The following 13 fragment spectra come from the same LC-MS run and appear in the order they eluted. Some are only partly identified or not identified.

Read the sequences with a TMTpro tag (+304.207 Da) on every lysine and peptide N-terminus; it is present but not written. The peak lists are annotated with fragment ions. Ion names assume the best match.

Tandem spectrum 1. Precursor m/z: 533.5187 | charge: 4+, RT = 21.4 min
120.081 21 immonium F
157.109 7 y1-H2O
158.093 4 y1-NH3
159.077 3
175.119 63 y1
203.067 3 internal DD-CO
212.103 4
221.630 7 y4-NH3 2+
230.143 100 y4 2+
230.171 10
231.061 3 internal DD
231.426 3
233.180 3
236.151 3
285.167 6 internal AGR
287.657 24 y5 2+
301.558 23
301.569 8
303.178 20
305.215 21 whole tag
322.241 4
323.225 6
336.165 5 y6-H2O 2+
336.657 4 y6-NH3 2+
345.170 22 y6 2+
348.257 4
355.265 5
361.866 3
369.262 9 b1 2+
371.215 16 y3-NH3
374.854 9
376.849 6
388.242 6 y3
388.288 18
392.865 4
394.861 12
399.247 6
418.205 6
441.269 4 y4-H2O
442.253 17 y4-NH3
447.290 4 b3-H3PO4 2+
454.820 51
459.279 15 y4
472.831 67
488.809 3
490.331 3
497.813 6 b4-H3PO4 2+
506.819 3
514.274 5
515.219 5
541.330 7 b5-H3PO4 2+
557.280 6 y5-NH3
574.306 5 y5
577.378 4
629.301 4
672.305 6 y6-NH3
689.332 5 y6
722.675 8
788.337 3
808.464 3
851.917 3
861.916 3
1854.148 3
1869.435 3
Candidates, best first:
1) KSS[+79.9663]TSFDDDAGRR at M+1 | 0.45
2) KS[+79.9663]STSFDDDAGRR at M+1 | 0.40
3) KSSTS[+79.9663]FDDDAGRR at M+1 | 0.05
4) KSST[+79.9663]SFDDDAGRR at M+1 | 0.05
Same sequence; the site is what is uncertain.
Neutral mass: 2130.046 Da (M+1 peak)

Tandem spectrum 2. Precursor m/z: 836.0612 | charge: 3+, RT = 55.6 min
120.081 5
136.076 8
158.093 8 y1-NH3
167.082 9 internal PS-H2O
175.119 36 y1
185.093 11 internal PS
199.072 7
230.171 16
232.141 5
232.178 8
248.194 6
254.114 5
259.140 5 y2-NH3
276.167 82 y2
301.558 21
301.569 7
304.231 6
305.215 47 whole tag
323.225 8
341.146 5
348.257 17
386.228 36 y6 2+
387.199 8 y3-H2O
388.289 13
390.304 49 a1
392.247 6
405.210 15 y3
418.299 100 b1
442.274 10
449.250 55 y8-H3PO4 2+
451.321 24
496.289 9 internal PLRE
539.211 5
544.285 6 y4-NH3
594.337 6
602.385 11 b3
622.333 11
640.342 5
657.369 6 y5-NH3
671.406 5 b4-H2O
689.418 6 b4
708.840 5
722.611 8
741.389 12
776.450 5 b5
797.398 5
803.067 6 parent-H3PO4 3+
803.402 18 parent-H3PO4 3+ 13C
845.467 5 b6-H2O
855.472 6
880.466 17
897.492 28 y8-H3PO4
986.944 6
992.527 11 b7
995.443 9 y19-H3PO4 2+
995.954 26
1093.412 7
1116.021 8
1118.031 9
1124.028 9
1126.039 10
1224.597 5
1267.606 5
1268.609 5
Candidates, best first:
1) LPSSSSEMGSQDGS[+79.9663]PLRETR at M+1 | 0.99
Modifications: phosphorylation on S14; Neutral mass: 2505.162 Da (M+1 peak)

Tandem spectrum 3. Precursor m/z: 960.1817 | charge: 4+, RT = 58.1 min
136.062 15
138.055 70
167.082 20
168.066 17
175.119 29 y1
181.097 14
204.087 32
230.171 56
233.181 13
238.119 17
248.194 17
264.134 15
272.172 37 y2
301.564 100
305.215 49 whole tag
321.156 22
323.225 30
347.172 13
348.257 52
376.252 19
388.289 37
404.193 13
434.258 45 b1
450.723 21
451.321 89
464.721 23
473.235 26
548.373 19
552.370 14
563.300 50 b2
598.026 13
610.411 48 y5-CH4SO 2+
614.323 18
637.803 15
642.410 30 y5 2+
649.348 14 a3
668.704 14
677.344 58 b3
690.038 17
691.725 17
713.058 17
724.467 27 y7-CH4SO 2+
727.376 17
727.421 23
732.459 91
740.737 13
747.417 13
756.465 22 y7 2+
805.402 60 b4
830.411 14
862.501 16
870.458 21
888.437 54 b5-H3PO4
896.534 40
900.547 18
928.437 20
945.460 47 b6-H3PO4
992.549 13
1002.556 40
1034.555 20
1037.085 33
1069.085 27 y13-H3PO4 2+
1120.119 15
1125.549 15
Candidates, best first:
1) EENQT[+79.9663]GPT[+79.9663]TT[+79.9663]PS[+79.9663]DTQDLDM[+15.9949]KKPR | 0.30
2) EENQT[+79.9663]GPTT[+79.9663]T[+79.9663]PS[+79.9663]DTQDLDM[+15.9949]KKPR | 0.25
3) EENQT[+79.9663]GPTT[+79.9663]T[+79.9663]PSDT[+79.9663]QDLDM[+15.9949]KKPR | 0.10
4) EENQT[+79.9663]GPT[+79.9663]TT[+79.9663]PSDT[+79.9663]QDLDM[+15.9949]KKPR | 0.10
Same sequence; the site is what is uncertain.
Neutral mass: 3836.698 Da

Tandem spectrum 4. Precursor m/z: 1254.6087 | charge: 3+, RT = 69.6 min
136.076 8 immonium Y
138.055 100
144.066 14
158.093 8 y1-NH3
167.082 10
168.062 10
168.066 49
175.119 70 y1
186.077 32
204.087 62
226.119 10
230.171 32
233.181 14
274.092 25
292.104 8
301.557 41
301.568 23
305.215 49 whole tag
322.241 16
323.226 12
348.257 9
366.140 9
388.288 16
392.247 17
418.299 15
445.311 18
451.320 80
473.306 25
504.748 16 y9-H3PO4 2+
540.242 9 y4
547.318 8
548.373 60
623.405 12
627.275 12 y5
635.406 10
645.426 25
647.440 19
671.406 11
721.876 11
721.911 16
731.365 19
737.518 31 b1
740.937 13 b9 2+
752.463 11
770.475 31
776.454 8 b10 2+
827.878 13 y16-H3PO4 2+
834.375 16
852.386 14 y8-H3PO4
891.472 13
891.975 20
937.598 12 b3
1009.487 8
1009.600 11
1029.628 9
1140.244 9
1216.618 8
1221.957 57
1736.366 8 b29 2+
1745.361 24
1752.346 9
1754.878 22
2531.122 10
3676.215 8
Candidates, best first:
1) KAEGATLSNATGAVESTSQAGDRGS[+79.9663]VSSYDR at M+1 | 0.80
Neutral mass: 3760.804 Da (M+1 peak)

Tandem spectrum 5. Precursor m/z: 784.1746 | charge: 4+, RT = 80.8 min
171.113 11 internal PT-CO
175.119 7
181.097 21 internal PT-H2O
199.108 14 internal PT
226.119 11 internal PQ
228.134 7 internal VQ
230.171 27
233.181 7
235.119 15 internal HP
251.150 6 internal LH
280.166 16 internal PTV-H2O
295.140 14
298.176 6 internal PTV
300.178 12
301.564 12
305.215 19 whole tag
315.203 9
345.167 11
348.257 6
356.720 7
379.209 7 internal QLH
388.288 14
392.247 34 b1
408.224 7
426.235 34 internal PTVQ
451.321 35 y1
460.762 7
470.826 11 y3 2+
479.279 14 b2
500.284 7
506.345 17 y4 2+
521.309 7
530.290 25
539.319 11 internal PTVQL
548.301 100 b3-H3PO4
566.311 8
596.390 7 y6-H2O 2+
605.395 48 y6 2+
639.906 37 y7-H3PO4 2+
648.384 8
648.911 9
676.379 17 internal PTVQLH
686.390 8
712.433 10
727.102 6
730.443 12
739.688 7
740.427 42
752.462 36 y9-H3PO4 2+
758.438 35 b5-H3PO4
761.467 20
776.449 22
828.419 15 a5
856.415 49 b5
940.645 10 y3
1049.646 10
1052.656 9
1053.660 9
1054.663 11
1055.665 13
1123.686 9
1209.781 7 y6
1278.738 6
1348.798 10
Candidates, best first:
1) SSS[+79.9663]PLPTVQLHPQS[+79.9663]PTAGKK at M+1 | 0.65
2) SSS[+79.9663]PLPT[+79.9663]VQLHPQSPTAGKK at M+1 | 0.30
Same sequence; the site is what is uncertain.
Neutral mass: 3132.669 Da (M+1 peak)

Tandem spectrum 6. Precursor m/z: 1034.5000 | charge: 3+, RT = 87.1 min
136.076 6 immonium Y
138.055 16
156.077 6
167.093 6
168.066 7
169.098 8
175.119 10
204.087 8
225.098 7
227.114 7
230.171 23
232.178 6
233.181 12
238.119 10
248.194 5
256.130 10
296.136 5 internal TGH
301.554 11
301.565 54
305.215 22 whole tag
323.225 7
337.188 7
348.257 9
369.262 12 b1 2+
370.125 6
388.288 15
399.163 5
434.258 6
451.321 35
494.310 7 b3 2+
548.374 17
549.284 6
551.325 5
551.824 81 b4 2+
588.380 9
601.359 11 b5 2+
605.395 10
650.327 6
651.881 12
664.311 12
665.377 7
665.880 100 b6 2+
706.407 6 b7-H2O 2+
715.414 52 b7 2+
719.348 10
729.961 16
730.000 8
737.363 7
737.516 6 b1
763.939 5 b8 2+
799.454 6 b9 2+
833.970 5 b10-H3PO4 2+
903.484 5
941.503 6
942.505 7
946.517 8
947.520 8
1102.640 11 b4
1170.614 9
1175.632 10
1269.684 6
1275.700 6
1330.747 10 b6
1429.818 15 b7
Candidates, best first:
1) KYSDVEVPAS[+79.9663]VTGHSFASDGDSGT | 0.35
2) KYSDVEVPASVTGHS[+79.9663]FASDGDSGT | 0.10
3) KYSDVEVPASVTGHSFAS[+79.9663]DGDSGT | 0.10
4) KYSDVEVPASVT[+79.9663]GHSFASDGDSGT | 0.05
Same sequence; the site is what is uncertain.
Neutral mass: 3100.478 Da

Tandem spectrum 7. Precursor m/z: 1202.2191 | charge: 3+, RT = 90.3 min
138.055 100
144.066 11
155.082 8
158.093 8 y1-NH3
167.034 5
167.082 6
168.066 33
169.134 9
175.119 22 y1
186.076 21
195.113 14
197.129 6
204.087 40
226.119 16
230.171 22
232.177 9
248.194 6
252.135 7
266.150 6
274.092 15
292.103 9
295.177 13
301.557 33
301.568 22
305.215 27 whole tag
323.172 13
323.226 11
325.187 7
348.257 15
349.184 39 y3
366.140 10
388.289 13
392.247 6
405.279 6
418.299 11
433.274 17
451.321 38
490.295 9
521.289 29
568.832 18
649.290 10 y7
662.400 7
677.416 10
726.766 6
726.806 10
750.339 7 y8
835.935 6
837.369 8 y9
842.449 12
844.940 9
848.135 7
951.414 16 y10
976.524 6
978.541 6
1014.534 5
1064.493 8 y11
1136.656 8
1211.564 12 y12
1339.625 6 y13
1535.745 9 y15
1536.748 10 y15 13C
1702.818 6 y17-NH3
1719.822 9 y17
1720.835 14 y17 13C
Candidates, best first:
1) T[+79.9663]N[+0.9840]GKGS[+79.9663]PEEQSPSPVQFINSTGAGDSSR at M+1 | 0.75
2) TNGKGS[+79.9663]PEEQS[+79.9663]PSPVQFINSTGAGDSSR at M+2 | 0.05
Neutral mass: 3603.635 Da (M+1 peak)

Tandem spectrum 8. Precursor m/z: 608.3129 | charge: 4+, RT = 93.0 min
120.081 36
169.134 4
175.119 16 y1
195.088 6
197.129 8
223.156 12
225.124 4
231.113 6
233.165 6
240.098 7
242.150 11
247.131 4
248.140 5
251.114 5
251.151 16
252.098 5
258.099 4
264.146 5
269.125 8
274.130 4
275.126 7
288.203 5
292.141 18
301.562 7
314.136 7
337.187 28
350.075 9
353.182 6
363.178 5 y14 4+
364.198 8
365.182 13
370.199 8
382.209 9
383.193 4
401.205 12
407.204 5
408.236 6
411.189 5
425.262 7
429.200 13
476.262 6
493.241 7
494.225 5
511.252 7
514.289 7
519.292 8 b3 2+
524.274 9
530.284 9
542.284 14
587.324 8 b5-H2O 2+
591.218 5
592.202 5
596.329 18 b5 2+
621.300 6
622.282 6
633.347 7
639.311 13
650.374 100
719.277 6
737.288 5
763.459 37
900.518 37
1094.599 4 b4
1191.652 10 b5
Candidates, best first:
1) KY[+79.9663]GGPPPGWDSTPPER at M+1 | 0.25
Neutral mass: 2429.222 Da (M+1 peak)

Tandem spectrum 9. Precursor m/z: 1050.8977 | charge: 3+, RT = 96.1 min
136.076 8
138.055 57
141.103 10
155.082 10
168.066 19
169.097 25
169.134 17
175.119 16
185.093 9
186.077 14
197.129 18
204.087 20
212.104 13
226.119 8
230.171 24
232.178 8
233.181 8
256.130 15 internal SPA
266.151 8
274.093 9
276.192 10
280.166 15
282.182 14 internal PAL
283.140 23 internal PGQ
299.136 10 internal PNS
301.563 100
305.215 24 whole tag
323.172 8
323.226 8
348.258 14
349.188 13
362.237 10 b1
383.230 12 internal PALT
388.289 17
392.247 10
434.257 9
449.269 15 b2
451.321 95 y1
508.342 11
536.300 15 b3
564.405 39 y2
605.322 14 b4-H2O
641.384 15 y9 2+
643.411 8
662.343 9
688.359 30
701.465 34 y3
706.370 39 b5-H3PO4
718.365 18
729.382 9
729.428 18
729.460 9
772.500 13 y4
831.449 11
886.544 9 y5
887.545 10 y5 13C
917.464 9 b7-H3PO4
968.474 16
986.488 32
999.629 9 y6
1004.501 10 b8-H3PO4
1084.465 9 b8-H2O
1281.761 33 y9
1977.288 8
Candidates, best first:
1) GSSST[+79.9663]PNSPVTSPALTPGQINAHLK at M+1 | 0.55
2) GSSS[+79.9663]TPNSPVTSPALTPGQINAHLK at M+1 | 0.35
Same sequence; the site is what is uncertain.
Neutral mass: 3149.671 Da (M+1 peak)

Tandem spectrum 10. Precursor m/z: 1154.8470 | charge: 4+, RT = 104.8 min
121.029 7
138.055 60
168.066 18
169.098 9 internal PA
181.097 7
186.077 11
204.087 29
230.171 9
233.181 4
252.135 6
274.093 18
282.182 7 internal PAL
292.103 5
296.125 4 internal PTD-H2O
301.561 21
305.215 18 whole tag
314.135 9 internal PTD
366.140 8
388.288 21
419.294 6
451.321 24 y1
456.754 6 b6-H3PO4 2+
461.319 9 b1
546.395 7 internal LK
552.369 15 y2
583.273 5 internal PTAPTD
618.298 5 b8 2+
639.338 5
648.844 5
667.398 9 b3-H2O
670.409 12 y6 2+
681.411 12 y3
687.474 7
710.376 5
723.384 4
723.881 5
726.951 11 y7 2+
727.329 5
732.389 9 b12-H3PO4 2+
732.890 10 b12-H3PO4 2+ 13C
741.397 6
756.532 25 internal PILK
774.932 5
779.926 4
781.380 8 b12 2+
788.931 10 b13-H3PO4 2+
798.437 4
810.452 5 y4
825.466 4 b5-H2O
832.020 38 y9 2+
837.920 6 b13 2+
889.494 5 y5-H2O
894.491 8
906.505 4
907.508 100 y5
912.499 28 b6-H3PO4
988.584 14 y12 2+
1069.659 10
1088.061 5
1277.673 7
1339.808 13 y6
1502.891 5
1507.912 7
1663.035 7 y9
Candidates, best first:
1) RHSGTS[+79.9663]PQASPALLTEEGS[+79.9663]PTAPTDPILKPEETK at M+1 | 0.45
2) RHS[+79.9663]GTSPQASPALLTEEGS[+79.9663]PTAPTDPILKPEETK at M+1 | 0.15
3) RHSGT[+79.9663]SPQASPALLTEEGS[+79.9663]PTAPTDPILKPEETK at M+1 | 0.10
4) RHSGTS[+79.9663]PQASPALLT[+79.9663]EEGSPTAPTDPILKPEETK at M+1 | 0.10
Same sequence; the site is what is uncertain.
Neutral mass: 4615.359 Da (M+1 peak)

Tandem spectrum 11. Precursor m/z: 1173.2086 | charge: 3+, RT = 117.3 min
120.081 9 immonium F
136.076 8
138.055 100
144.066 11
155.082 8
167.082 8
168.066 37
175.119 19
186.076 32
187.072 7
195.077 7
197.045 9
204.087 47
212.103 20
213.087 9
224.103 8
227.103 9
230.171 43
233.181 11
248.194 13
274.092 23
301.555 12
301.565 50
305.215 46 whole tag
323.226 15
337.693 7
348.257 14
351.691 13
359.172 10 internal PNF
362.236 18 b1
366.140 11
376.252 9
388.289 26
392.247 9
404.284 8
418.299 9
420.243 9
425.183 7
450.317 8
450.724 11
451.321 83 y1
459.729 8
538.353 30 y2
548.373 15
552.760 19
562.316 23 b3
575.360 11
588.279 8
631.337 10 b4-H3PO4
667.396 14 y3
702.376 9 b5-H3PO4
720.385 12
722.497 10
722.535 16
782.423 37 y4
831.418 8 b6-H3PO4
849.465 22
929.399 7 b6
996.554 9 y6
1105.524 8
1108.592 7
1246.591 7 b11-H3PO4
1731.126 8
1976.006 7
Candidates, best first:
1) GAES[+79.9663]AESADAAIMNNDPNFTETIDESK at M+2 | 0.80
2) GAESAES[+79.9663]ADAAIMNNDPNFTETIDESK at M+2 | 0.10
Same sequence; the site is what is uncertain.
Neutral mass: 3516.604 Da (M+2 peak)

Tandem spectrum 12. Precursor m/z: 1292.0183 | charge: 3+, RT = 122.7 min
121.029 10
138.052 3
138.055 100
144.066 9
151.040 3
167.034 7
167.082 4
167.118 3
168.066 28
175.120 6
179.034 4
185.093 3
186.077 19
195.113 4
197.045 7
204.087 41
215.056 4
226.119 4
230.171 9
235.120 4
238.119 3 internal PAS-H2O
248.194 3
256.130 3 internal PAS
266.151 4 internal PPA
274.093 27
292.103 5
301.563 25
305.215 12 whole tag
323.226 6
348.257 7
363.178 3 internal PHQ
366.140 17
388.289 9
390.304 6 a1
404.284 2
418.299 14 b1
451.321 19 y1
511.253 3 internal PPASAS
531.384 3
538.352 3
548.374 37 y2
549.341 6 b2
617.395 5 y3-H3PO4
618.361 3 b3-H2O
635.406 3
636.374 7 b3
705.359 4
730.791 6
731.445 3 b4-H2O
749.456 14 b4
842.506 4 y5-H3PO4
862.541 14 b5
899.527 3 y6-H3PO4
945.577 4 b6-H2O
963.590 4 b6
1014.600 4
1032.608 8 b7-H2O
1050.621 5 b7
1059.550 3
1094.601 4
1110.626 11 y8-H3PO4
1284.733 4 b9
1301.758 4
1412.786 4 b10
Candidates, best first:
1) LMSLLTSPHQPPPPPPASASPSAVPNGPQS[+79.9663]PK at M+1 | 0.90
Modifications: phosphorylation on S30; Neutral mass: 3873.033 Da (M+1 peak)

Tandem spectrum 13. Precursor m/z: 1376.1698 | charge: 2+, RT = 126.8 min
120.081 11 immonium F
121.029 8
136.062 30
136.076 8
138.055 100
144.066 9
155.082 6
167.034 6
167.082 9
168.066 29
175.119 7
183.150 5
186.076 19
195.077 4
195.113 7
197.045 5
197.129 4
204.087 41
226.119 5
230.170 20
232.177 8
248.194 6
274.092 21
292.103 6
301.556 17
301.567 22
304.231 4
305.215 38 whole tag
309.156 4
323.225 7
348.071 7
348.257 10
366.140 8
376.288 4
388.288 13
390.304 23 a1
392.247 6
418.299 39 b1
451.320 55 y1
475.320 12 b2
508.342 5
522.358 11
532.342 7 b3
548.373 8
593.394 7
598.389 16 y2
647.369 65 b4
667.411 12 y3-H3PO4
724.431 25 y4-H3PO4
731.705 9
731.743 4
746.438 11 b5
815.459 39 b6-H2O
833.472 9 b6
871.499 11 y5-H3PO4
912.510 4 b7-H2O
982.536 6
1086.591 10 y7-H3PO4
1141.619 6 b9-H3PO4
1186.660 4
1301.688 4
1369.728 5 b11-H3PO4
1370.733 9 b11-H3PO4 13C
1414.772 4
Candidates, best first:
1) LGGDVSPT[+79.9663]QIDVSQFGS[+79.9663]FK at M+1 | 0.50
2) LGGDVS[+79.9663]PTQIDVSQFGS[+79.9663]FK at M+1 | 0.50
Same sequence; the site is what is uncertain.
Neutral mass: 2750.325 Da (M+1 peak)

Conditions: The sample is from Mus musculus. Proteolysis was carried out with trypsin. Fragmentation: HCD; instrument: Q Exactive HF.